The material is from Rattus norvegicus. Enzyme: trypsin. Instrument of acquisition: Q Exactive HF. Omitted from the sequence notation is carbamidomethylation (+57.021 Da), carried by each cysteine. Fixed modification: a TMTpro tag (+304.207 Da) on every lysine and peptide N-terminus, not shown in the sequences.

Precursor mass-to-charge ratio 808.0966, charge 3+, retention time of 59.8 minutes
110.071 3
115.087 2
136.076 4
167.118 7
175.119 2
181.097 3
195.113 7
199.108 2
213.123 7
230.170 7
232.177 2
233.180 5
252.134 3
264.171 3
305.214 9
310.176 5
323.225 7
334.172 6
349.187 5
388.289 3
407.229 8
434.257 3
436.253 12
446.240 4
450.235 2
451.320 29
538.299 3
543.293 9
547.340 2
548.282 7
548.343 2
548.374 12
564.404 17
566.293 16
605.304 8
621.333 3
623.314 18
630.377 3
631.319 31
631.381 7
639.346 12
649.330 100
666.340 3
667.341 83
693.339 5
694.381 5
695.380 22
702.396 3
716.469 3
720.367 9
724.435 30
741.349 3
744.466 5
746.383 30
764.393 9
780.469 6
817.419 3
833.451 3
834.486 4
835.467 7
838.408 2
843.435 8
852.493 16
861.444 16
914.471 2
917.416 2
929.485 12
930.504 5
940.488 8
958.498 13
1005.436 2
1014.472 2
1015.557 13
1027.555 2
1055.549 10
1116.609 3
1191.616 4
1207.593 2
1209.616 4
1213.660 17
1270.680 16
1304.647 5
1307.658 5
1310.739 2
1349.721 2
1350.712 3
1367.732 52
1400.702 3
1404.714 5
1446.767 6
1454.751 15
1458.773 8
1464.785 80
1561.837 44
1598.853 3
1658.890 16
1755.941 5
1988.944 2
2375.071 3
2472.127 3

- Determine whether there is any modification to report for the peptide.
  None to report.

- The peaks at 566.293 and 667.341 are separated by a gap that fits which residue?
  The difference is 101.048, which corresponds to threonine (T), residue mass 101.048.

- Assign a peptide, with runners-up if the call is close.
  CTTPPPPPGPTYQCLK - 99%

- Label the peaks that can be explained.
  451.320 y1 | 564.404 y2 | 724.435 y3 | 852.493 y4 | 1015.557 y5 | 1116.609 y6 | 1213.660 y7 | 1270.680 y8 | 1367.732 y9 | 1464.785 y10 | 1561.837 y11 | 1658.890 y12 | 1755.941 y13 | 566.293 b2 | 667.341 b3 | 764.393 b4 | 861.444 b5 | 958.498 b6 | 1055.549 b7 | 1209.616 b9 | 834.486 y4-H2O | 835.467 y4-NH3 | 1349.721 y9-H2O | 1350.712 y9-NH3 | 1446.767 y10-H2O | 548.282 b2-H2O | 649.330 b3-H2O | 746.383 b4-H2O | 843.435 b5-H2O | 940.488 b6-H2O | 1191.616 b9-H2O | 538.299 a2 | 639.346 a3 | 833.451 a5 | 930.504 a6 | 1027.555 a7 | 167.118 int(PP-CO) | 181.097 int(TP-H2O) | 195.113 int(PP) | 199.108 int(TP) | 252.134 int(PPG) | 349.187 int(PPPG) | 446.240 int(PPPPG) | 450.235 int(PPGPT) | 543.293 int(PPPPPG) | 136.076 imm. Y | 305.214 whole tag